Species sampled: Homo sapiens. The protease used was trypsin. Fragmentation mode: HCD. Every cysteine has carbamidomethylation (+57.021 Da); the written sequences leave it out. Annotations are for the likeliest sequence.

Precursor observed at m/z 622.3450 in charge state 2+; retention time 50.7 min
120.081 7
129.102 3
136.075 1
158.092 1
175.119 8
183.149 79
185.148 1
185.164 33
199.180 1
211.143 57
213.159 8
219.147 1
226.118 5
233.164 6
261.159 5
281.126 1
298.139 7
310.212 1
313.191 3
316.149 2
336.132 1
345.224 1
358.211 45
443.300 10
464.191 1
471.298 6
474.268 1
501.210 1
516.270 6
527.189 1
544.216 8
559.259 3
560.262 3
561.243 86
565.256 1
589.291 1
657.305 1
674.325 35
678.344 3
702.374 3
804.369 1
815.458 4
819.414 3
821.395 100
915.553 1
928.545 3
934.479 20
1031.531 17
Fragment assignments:
175.119 → y1 +R
464.191 → y3 +Q[+0.9840]C
561.243 → y4 +P
674.325 → y5 +L
821.395 → y6 +F
934.479 → y7 +L
1031.531 → y8 +P
516.270 → y8^2
213.159 → b2 +VI
310.212 → b3 +P
158.092 → y1-NH3
544.216 → y4-NH3
657.305 → y5-NH3
804.369 → y6-NH3
185.164 → a2
183.149 → IP-CO internal
211.143 → IP internal
233.164 → LF-CO internal
261.159 → LF internal
358.211 → PLF internal
471.298 → IPLF internal
120.081 → imm. F
Peptide candidates:
1. VIPLFLPQ[+0.9840]CR (very strong, 99%)
PTMs: deamidation on Q8; Chemical formula: C58H94N14O14S; Calculated mass: 1242.6795 Da; Mass error: -3.2 ppm; Bond coverage: 7 of 9; Order taken from the database: V1-I2, Q8-C9